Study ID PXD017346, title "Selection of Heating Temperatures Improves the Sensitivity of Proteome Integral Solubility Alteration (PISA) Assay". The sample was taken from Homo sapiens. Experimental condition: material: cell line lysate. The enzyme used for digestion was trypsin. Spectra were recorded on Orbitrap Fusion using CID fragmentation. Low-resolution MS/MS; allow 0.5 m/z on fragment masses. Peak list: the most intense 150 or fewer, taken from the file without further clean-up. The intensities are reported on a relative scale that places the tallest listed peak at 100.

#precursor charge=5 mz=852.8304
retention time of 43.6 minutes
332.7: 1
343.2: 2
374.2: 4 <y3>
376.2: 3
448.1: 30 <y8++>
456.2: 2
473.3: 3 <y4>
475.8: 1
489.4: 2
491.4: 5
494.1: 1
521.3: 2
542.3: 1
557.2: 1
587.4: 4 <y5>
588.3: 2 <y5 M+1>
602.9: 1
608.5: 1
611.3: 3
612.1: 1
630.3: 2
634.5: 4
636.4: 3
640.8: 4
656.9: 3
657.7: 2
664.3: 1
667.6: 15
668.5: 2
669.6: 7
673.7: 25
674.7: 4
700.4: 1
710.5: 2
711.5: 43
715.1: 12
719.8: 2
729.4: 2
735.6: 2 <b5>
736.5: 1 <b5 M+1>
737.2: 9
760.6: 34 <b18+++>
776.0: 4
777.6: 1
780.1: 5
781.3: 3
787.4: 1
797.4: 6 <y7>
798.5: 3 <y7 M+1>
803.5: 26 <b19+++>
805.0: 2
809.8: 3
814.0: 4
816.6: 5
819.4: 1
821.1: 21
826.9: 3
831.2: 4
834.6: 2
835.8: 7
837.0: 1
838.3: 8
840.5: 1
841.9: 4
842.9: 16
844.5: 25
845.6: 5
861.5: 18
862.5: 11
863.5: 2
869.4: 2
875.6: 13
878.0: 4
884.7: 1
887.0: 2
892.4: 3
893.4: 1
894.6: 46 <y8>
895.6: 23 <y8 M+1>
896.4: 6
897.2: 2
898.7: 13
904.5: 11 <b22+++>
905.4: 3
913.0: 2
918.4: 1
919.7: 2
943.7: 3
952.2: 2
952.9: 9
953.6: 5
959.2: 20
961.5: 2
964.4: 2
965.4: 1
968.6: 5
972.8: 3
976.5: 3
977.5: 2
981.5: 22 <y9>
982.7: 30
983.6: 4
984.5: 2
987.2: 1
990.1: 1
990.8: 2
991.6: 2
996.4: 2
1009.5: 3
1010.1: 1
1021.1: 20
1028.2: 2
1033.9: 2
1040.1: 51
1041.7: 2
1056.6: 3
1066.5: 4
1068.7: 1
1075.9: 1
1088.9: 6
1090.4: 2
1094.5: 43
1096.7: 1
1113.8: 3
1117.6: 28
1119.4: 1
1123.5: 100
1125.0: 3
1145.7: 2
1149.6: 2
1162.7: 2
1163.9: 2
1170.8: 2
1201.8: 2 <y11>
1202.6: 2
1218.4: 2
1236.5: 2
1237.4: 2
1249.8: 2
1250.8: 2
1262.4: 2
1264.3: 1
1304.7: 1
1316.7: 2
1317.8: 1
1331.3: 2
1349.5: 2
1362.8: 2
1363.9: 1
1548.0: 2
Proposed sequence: (tmt)-ALIHAPPQRPQDDYSVLFEDTSYADGYSPPLNVAQR, confident, 99%
PTMs: a TMT 6/10/11-plex tag on the N-terminus
Molecular formula: C188[13C]4H288N49[15N]O60
Calculated monoisotopic mass: 4259.1126 Da
Mass error: +0.7 ppm
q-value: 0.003
From protein: SAGA-associated factor 29 (SGF29, Q96ES7)
Protein positions: 247-282
Species: Homo sapiens
Order taken from the database: A1-A5, P6-F18, D20-S22, Y23-D25, G26-Y27, P30-L31, A34-R36